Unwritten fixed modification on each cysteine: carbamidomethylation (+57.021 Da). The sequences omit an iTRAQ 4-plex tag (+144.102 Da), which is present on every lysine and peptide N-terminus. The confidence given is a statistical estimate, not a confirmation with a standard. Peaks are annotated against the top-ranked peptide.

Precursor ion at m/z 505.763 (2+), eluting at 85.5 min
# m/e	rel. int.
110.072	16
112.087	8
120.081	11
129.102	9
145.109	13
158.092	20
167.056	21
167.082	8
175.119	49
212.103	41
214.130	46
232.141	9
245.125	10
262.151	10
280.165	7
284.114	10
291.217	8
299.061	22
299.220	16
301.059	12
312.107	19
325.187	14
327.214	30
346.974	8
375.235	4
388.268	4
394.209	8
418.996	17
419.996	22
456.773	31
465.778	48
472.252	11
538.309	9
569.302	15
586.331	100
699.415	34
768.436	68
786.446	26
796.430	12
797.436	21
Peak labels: immonium R-NH3 (112.087) | intact tag (145.109) | y1-NH3 (158.092) | y1 (175.119) | PN internal (212.103) | y2-NH3 (245.125) | y2 (262.151) | a1 (284.114) | b1 (312.107) | LPN internal (325.187) | b2-H3PO4 (327.214) | y3 (375.235) | prec-H3PO4^2+ (456.773) | y4-NH3 (472.252) | b4-H3PO4 (538.309) | y5-NH3 (569.302) | y5 (586.331) | y6 (699.415)
Peptide call: S[Phospho]LPNLSR
Reliability: probable
Other possibilities: nothing close
PTMs: phosphorylation on S1; Share of listed intensity explained: 50%; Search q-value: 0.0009; Precursor neutral mass: 1009.511 Da

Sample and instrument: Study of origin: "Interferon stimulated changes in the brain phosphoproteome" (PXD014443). Species of origin: Mus musculus. Experimental condition: material: primary astrocytes; extract: singly phosphorylated peptides; fraction: 2. Proteolysis: trypsin. Measurements were performed with Q Exactive as the instrument.